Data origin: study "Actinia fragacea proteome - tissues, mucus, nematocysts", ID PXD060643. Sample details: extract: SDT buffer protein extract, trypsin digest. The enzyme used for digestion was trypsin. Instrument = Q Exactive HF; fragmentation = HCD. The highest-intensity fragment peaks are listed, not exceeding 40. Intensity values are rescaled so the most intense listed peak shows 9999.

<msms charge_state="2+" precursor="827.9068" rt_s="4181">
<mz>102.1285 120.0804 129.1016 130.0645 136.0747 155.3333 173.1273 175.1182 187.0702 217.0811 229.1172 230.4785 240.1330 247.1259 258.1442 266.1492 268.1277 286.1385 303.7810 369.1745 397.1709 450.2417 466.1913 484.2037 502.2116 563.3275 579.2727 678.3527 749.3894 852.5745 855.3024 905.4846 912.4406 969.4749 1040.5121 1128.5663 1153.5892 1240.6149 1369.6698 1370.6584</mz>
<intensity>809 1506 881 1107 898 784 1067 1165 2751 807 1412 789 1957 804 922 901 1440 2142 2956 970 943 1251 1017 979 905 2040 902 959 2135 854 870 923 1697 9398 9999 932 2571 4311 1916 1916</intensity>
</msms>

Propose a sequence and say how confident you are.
{"EGVESLAGYADIFQR": "near certain"}

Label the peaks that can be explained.
120.0804 F immonium, 136.0747 Y immonium, 175.1182 y1, 187.0702 b2, 217.0811 internal-ES, 229.1172 internal-VE, 258.1442 a3, 268.1277 b3-H2O, 286.1385 b3, 397.1709 b4-H2O, 450.2417 y3, 484.2037 b5-H2O, 502.2116 b5, 563.3275 y4, 678.3527 y5, 749.3894 y6, 969.4749 y8, 1040.5121 y9, 1153.5892 y10, 1240.6149 y11, 1369.6698 y12

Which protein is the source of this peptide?
Propionyl-CoA carboxylase beta chain, mitochondrial (LOC116286817, A0A6P8H929, Actinia tenebrosa), residues 176 to 190.

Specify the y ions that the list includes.
y1, y3, y4, y5, y6, y8, y9, y10, y11 and y12.

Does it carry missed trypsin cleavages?
No.